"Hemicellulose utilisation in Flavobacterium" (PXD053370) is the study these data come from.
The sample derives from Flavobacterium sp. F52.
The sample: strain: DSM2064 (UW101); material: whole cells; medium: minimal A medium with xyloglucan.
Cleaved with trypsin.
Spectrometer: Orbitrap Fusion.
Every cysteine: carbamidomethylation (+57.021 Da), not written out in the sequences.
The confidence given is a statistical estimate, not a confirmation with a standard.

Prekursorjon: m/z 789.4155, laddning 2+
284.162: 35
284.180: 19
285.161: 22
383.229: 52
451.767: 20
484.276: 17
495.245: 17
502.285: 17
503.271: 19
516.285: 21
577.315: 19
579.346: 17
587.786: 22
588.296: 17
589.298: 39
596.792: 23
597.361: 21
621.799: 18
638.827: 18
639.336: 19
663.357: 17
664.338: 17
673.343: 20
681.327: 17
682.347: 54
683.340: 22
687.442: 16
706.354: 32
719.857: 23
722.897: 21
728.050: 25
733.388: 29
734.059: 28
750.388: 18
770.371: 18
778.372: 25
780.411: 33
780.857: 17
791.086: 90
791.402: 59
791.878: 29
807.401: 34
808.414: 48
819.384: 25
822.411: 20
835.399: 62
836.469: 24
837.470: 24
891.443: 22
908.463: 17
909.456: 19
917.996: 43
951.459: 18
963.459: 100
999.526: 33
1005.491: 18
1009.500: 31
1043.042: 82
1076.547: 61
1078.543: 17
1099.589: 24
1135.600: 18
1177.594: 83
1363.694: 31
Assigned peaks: 577.315: y5, 706.354: y6, 835.399: y7, 963.459: y8, 1076.547: y9, 1177.594: y10, 589.298: y10^2+, 638.827: y11^2+, 1363.694: y12, 682.347: y12^2+, 502.285: b5, 673.343: y12-H2O^2+, 284.162: b3-H2O, 383.229: b4-H2O, 484.276: b5-H2O, 597.361: b6-H2O, 780.411: precursor-H2O^2+
First choice: TISVTLQEETSELK (99%)
Formula: C67H116N16O27; Calculated mass: 1576.8196 Da; Precursor error: -2.0 ppm; Explained intensity: 36%; Measured neutral mass: 1576.816 Da; Order taken from the database: T1-I2, T10-K14
Probable co-eluting peptide: KPFETTATEVSYTTGSFNLNR (3+), giving 516.285: y4, 663.357: y5, 750.388: y6, 807.401: y7, 1005.491: b9, 1009.500: y9